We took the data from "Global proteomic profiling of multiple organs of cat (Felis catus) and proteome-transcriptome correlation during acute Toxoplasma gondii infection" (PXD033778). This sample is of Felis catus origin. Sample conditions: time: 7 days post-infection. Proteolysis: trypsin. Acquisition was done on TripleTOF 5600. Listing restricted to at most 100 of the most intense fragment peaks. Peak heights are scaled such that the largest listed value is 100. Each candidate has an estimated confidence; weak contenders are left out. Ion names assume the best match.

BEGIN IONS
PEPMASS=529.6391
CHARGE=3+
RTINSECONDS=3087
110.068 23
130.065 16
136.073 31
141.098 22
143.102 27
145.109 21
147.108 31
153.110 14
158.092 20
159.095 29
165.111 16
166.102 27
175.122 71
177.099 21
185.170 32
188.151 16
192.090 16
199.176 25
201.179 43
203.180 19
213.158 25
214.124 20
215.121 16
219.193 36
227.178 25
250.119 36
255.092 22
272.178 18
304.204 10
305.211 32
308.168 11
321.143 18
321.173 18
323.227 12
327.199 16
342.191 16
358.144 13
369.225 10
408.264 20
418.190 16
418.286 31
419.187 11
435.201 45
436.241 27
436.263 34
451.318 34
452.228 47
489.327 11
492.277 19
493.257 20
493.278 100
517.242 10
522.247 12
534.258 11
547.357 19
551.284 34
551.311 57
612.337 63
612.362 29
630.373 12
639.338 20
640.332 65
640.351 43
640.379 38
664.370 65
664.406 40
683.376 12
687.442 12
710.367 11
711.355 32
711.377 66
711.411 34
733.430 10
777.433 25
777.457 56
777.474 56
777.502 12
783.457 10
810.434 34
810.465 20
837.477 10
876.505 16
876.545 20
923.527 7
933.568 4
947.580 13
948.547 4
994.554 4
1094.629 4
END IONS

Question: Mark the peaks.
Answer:
- immonium Y, 136.073
- y1-NH3, 158.092
- y1, 175.122
- whole tag, 305.211
- internal-LVN, 327.199
- a1, 408.264
- y3-NH3, 435.201
- y3, 452.228
- b2, 493.278
- y4-NH3, 534.258
- y4, 551.284
- a3, 612.337
- b3, 640.351
- y5, 664.370
- b4, 711.377
- y6, 777.457
- b5, 810.434
- y7, 876.545
- b6, 923.527
- y8, 947.580
- y9, 1094.629

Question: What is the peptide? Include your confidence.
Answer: (itraq8)-MGFAVLLVNYR
ID confidence: 99%
Close rivals: n/a

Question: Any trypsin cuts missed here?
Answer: The peptide contains none.

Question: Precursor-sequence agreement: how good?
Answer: The deviation from the calculated m/z of 529.6392 is -0.2 ppm.

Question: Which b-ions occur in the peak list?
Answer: b2, b3, b4, b5 and b6.